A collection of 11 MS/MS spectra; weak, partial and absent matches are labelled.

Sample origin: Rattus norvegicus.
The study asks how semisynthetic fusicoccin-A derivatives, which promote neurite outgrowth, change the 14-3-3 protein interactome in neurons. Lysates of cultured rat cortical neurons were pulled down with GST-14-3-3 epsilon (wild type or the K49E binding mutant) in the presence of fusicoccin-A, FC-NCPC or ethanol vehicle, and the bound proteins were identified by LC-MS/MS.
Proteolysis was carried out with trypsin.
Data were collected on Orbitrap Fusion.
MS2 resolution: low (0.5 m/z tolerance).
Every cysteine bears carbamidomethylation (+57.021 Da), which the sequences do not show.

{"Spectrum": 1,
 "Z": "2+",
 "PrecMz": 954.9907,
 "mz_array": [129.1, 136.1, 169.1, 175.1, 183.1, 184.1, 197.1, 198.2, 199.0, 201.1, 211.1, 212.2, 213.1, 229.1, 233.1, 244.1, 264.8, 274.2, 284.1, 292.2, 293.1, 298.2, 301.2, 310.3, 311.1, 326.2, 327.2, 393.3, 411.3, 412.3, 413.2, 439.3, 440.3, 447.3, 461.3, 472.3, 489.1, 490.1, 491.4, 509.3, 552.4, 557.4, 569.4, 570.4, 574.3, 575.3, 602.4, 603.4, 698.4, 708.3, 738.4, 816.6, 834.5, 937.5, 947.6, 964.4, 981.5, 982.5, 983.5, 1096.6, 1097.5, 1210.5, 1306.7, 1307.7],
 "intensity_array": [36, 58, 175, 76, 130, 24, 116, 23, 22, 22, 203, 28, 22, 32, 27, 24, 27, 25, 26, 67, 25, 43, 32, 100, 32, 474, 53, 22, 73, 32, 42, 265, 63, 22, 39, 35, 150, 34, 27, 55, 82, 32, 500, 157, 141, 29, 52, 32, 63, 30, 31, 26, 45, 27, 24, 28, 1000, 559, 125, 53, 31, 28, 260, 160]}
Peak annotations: 175.1: y1; 274.2: y2; 472.3: y4; 569.4: y5; 698.4: y6; 981.5: y9; 1096.6: y10; 1306.7: y12; 211.1: b2; 310.3: b3; 439.3: b4; 602.4: b5; 1210.5: b11; 552.4: y5-NH3; 964.4: y9-NH3; 292.2: b3-H2O; 183.1: a2; 411.3: a4; 574.3: a5; 136.1: immonium Y; 440.3: b4 isotope; 570.4: y5 isotope; 982.5: y9 isotope; 1097.5: y10 isotope; 1307.7: y12 isotope
Plausible peptides:
1) LPVEYPLDPGEEPPTVR selected as M+1	very high, 99%
Mods: none
Chemical formula: C87H134N20O28
Order not fixed by the main ion series: L1-P2, P6-L7, P9-E11, P14-T15

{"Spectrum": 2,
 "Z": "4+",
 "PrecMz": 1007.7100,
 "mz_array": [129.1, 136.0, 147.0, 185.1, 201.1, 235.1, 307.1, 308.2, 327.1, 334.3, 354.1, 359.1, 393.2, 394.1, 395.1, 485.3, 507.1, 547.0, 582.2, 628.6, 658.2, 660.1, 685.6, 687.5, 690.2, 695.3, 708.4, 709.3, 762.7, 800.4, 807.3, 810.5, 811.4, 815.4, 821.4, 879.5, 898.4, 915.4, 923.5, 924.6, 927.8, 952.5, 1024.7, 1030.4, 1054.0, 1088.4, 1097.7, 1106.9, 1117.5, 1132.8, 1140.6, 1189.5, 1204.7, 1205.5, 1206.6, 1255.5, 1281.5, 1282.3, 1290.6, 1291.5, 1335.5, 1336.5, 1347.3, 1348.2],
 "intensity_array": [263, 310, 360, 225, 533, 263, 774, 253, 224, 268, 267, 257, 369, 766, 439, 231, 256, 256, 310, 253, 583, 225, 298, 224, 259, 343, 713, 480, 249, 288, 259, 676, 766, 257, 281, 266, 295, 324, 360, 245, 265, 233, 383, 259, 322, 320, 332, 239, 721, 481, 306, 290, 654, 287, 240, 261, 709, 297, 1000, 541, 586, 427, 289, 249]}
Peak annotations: 147.0: y1; 307.1: y2; 394.1: y3; 658.2: y5; 915.4: y7; 1030.4: y8; 1117.5: y9; 1204.7: y10; 1335.5: y11; 582.2: b5; 695.3: b6; 923.5: b8; 1024.7: b9; 685.6: b12 2+; 800.4: b14 2+; 1054.0: b19 2+; 1097.7: b20 2+; 1132.8: b21 2+; 1189.5: b22 2+; 1290.6: b24 2+; 1347.3: b25 2+; 129.1: y1-H2O; 810.5: b7 or y22 3+; 898.4: y7-NH3 or b25 3+; 136.0: immonium Y; 924.6: b8 isotope; 1205.5: y10 isotope; 1336.5: y11 isotope
Plausible peptides:
1) IRQPSIDLTDDDQ(+0.98)TSSVPHSAISDIMSSDQETYSCK	low, 45%
2) IRQ(+0.98)PSIDLTDDDQTSSVPHSAISDIMSSDQETYSCK	very low, 15%
3) IRQPSIDLTDDDQTSSVPHSAISDIMSSDQETYSCK selected as M+1	very low, 5%
4) other	very low, 35%

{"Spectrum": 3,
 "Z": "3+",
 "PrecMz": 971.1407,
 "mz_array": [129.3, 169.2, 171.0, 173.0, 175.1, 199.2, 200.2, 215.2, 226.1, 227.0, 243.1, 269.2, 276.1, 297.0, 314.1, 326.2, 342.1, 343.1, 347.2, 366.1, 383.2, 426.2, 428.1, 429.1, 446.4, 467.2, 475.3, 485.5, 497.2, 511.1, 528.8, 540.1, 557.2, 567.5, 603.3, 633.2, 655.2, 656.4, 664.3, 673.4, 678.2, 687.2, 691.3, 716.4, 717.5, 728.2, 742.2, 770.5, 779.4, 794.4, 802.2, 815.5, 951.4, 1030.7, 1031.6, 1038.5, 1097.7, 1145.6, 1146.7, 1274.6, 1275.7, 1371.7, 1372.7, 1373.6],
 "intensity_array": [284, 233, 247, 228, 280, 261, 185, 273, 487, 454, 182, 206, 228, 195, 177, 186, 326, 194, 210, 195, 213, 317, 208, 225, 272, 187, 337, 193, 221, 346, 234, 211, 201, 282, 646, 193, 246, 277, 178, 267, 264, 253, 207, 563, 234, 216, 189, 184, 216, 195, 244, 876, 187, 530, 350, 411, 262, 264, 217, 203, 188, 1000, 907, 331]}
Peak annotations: 175.1: y1; 276.1: y2; 347.2: y3; 475.3: y4; 603.3: y5; 716.4: y6; 815.5: y7; 1030.7: y9; 1145.6: y10; 1274.6: y11; 1371.7: y12; 243.1: b4; 314.1: b5; 428.1: b7; 673.4: b10; 770.5: b19 2+; 655.2: b10-H2O; 951.4: b13-H2O; 1038.5: b14-H2O; 717.5: y6 isotope; 1031.6: y9 isotope; 1146.7: y10 isotope; 1275.7: y11 isotope; 1372.7: y12 isotope
Plausible peptides:
1) GGAGAGGTGSPQASLEIGAPEDSQVLQQATR selected as M+1	moderate, 70%
2) GGAGAGGTGSPQASLEIGAPEDSQ(+0.98)VLQQATR	very low, 20%
3) GGAGAGGTGSPQ(+0.98)ASLEIGAPEDSQVLQQATR	very low, 5%

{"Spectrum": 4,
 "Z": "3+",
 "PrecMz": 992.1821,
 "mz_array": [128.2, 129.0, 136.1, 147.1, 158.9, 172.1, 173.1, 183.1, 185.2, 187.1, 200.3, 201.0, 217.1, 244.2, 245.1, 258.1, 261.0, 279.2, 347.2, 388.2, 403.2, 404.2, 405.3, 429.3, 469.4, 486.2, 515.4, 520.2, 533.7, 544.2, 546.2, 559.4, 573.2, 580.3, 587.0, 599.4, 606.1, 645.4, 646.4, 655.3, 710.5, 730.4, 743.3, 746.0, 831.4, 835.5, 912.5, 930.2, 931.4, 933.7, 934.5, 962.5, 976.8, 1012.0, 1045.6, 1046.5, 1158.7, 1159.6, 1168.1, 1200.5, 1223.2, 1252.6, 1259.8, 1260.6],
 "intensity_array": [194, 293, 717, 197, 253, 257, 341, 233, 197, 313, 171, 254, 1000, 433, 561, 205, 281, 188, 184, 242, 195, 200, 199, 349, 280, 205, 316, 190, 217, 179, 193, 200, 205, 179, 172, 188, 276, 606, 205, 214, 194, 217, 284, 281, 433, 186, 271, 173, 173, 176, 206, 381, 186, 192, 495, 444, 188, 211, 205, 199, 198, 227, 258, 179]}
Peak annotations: 147.1: y1; 347.2: y3; 404.2: y4; 645.4: y6; 831.4: y7; 1045.6: y9; 1158.7: y10; 1259.8: y11; 245.1: b2; 429.3: b4; 544.2: b5; 655.3: b6-NH3; 217.1: a2; 646.4: y6 isotope; 1260.6: y11 isotope
Plausible peptides:
1) MLLADQGQSWKEEVVTIDVWLQGSLK selected as M+1	moderate, 70%
2) MLLADQ(+0.98)GQSWKEEVVTIDVWLQGSLK	very low, 15%
3) other	very low, 15%

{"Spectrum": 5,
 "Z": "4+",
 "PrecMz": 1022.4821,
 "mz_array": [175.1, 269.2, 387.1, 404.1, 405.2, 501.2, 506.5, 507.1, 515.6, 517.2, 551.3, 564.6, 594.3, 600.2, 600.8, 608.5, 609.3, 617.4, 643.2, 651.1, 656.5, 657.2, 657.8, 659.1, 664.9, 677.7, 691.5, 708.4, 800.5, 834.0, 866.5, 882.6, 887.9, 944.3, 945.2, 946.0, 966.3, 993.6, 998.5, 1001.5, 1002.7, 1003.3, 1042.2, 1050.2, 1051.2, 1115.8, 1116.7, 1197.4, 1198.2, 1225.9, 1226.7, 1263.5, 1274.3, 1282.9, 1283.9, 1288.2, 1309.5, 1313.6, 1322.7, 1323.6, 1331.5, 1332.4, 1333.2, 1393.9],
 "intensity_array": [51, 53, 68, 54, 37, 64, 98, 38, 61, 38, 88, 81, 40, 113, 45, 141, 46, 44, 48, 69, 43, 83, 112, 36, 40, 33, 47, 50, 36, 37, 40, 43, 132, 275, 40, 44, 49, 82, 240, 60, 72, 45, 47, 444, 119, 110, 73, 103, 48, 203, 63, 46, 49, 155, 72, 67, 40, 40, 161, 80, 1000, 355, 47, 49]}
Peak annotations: 175.1: y1; 1263.5: y13; 944.3: y18 2+; 1050.2: y20 2+; 1115.8: y21 2+; 1197.4: y22 2+; 1225.9: y23 2+; 1282.9: y24 2+; 1331.5: y25 2+; 708.4: b5; 564.6: b9 2+; 600.2: b10 2+; 1313.6: b11; 657.8: b11 2+; 387.1: y3-H2O; 551.3: b10-H3PO4 2+; 608.5: b11-H3PO4 2+; 664.9: b12-H3PO4 2+; 946.0: b17-H3PO4 2+; 887.9: y25 3+ or y17 2+; 998.5: parent-H3PO4 4+
Plausible peptides:
1) RRLS(+79.97)DSSFVANLPNGYMPDLQRPESSSSSPASPATER	low, 60%
2) RRLSDSS(+79.97)FVANLPNGYMPDLQRPESSSSSPASPATER	very low, 15%
3) RRLSDS(+79.97)SFVANLPNGYMPDLQRPESSSSSPASPATER	very low, 15%

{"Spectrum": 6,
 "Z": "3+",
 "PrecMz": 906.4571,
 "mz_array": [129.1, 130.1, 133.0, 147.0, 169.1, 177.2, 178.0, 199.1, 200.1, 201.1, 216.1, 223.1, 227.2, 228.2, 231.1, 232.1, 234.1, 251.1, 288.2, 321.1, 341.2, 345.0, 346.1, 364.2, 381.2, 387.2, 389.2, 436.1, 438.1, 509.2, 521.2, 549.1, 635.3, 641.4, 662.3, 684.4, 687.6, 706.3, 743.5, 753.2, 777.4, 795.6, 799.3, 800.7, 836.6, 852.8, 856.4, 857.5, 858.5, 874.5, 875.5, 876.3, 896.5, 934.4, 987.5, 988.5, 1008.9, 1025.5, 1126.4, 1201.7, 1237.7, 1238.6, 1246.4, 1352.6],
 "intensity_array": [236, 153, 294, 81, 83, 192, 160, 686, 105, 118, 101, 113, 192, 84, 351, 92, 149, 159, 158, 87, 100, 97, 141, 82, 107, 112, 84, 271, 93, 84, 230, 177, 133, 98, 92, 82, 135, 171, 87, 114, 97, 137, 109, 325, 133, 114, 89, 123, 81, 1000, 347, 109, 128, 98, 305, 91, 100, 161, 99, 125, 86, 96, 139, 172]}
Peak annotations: 147.0: y1; 234.1: y2; 521.2: y5; 635.3: y6; 706.3: y7; 777.4: y8; 389.2: y8 2+; 874.5: y9; 987.5: y10; 1246.4: y22 2+; 227.2: b2; 387.2: b3; 662.3: b5; 1025.5: b8; 1352.6: b11; 129.1: y1-H2O; 216.1: y2-H2O; 346.1: y3-NH3; 856.4: y9-H2O; 199.1: a2; 800.7: b13-H2O 2+ or b13-NH3 2+; 1237.7: y12 or b10; 875.5: y9 isotope; 988.5: y10 isotope
Plausible peptides:
1) LICCDILDVLDKHLIPAANTGESK plus a sodium ion in place of a proton (+21.982 Da), site not determined	high, 90%

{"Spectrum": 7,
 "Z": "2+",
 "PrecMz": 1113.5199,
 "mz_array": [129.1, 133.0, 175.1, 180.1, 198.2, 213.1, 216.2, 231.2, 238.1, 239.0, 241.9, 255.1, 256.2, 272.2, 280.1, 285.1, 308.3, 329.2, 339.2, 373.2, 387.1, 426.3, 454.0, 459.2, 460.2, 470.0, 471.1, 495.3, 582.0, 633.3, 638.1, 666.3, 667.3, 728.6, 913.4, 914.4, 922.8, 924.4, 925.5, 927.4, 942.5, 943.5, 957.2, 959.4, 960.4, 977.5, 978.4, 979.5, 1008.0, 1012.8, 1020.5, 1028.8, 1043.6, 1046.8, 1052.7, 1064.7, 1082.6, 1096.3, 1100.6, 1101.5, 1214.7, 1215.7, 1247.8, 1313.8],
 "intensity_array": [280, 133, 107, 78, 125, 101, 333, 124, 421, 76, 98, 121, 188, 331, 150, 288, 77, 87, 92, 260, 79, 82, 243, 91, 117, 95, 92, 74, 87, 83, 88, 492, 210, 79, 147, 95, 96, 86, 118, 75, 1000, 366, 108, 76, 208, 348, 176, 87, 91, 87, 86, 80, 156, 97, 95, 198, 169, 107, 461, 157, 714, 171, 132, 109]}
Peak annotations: 175.1: y1; 272.2: y2; 373.2: y3; 460.2: y4; 942.5: y9; 1043.6: y10; 1100.6: y11; 1214.7: y12; 1313.8: y13; 216.2: b2; 913.4: b9; 927.4: b19 2+; 255.1: y2-NH3; 925.5: y9-NH3; 1082.6: y11-H2O; 957.2: y20-H3PO4 2+; 198.2: b2-H2O; 285.1: b3-H3PO4; 977.5: b21-H3PO4 2+; 1064.7: parent-H3PO4 2+; 943.5: y9 isotope; 1101.5: y11 isotope; 1215.7: y12 isotope
Plausible peptides:
1) SKS(+79.97)PASTSSVNGTPGSQLSTPR	high, 85%
2) SKSPAS(+79.97)TSSVNGTPGSQLSTPR	very low, 5%
Mods: phosphorylation on S3
Chemical formula: C87H149N28O38P
Error: -3.3 ppm
Order not fixed by the main ion series: S1-K2, S3-S9, P14-L18

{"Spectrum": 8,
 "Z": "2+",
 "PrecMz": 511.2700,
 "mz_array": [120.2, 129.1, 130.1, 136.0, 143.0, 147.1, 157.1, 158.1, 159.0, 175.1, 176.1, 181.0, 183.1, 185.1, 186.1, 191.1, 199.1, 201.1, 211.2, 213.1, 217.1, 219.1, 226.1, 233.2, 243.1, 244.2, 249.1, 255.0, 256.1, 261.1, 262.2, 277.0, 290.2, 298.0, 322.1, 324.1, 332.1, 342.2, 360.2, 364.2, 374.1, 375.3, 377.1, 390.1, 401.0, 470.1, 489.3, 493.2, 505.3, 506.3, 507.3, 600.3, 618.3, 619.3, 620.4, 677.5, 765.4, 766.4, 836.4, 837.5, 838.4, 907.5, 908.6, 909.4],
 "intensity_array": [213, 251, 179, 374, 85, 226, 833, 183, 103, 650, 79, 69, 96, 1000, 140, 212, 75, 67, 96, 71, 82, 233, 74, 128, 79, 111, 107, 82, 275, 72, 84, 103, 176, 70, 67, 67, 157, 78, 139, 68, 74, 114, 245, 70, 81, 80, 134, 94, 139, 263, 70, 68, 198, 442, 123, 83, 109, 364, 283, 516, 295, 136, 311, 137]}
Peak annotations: 175.1: y1; 290.2: y2; 377.1: y3; 506.3: y4; 619.3: y5; 766.4: y6; 837.5: y7; 908.6: y8; 185.1: b2; 256.1: b3; 157.1: a2 or y1-H2O; 120.2: immonium F; 507.3: y4 isotope; 620.4: y5 isotope; 838.4: y7 isotope; 909.4: y8 isotope
Plausible peptides:
1) IAAFLQ(+0.98)SDR	very high, 98%
Mods: deamidation on Q6
Chemical formula: C45H72N12O15
Error: +1.4 ppm
Order not fixed by the main ion series: none

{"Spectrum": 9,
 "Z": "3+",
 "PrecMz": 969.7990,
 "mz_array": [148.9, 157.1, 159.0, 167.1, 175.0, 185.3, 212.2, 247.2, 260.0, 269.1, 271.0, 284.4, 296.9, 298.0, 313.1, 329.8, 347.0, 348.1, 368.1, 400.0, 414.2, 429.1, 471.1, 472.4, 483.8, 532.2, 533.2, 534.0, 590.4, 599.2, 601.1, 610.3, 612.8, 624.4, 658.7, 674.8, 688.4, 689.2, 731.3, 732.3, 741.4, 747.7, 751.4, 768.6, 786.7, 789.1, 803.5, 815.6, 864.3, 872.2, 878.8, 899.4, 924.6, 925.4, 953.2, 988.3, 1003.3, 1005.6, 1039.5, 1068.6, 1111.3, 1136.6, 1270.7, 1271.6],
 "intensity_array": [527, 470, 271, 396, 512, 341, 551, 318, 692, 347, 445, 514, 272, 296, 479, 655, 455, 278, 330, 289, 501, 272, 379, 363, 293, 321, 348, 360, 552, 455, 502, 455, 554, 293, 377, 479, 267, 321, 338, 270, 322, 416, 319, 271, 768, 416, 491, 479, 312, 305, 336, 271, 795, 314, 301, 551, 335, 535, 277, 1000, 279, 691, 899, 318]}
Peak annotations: 175.0: y1; 924.6: y9; 1068.6: y11; 1270.7: y13; 988.3: y20 2+; 1136.6: y23 2+; 260.0: b2; 347.0: b3; 157.1: y1-H2O; 1271.6: y13 isotope
Plausible peptides:
1) MQSN(+0.98)SSPSISPNTSFASDGSPSPLGGLKR	low, 60%
2) MQ(+0.98)SNSSPSISPNTSFASDGSPSPLGGLKR	very low, 10%
3) MQSNSSPSISPNTSFASDGSPSPLGGLKR selected as M+1	very low, 10%
4) MQSNSSPSISPN(+0.98)TSFASDGSPSPLGGLKR	very low, 5%

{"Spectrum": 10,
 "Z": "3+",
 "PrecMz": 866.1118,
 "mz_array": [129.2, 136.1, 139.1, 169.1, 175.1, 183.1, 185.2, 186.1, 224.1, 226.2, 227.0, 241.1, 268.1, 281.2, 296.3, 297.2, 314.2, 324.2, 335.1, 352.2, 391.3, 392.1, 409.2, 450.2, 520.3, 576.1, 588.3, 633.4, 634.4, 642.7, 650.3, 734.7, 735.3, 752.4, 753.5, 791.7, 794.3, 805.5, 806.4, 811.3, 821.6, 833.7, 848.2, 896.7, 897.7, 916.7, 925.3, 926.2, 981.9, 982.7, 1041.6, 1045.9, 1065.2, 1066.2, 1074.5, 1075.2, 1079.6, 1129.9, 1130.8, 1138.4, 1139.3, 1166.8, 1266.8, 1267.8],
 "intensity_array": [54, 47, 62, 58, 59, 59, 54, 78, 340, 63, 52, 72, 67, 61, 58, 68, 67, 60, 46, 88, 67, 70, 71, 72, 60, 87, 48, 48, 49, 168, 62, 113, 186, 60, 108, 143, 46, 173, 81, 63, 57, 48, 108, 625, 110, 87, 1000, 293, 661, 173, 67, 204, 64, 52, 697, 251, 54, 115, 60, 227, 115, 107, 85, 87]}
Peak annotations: 175.1: y1; 805.5: y8; 642.7: y12 2+; 735.3: y14 2+; 791.7: y15 2+; 848.2: y16 2+; 925.3: y18 2+; 981.9: y19 2+; 1045.9: y20 2+; 1074.5: y21 2+; 1138.4: y22 2+; 1166.8: y23 2+; 450.2: b4; 1041.6: y10-NH3; 1266.8: y12-NH3; 224.1: b3-H3PO4; 352.2: b4-H3PO4; 409.2: b5-H3PO4; 650.3: b7-H3PO4; 896.7: y17 2+ or b17 2+; 806.4: y8 isotope
Plausible peptides:
1) S(+79.97)PGQGQLGPLLGQPQPRPPPQGGPR	high, 85%
2) other	very low, 15%
Mods: phosphorylation on S1
Chemical formula: C110H179N36O35P
Error: +2.5 ppm
Order not fixed by the main ion series: S1-P2, G8-P9, G12-Q13, P14-R17, P18-P24

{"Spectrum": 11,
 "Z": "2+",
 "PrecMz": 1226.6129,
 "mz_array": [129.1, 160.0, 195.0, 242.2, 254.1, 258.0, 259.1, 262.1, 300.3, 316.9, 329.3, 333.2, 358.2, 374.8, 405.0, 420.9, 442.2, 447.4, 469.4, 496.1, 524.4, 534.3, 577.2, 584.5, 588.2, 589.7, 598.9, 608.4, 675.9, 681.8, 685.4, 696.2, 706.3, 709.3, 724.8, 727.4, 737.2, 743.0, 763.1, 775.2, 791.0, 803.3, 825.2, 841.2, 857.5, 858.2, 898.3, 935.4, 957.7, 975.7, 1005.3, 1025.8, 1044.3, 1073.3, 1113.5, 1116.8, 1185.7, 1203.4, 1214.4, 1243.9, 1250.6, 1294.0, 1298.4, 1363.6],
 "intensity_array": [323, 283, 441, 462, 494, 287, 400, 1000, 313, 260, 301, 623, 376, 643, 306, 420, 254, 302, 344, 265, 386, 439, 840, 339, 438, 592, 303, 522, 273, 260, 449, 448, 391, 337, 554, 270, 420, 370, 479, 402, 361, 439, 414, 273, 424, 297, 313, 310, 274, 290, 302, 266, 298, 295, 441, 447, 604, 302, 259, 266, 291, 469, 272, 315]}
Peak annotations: 262.1: y2; 1250.6: y10; 1363.6: y11; 1073.3: y9-NH3; 258.0: b2-H2O
Plausible peptides:
1) QM(+15.99)VETELKLICCDILDVLDK selected as M+1	moderate, 75%
2) other	very low, 25%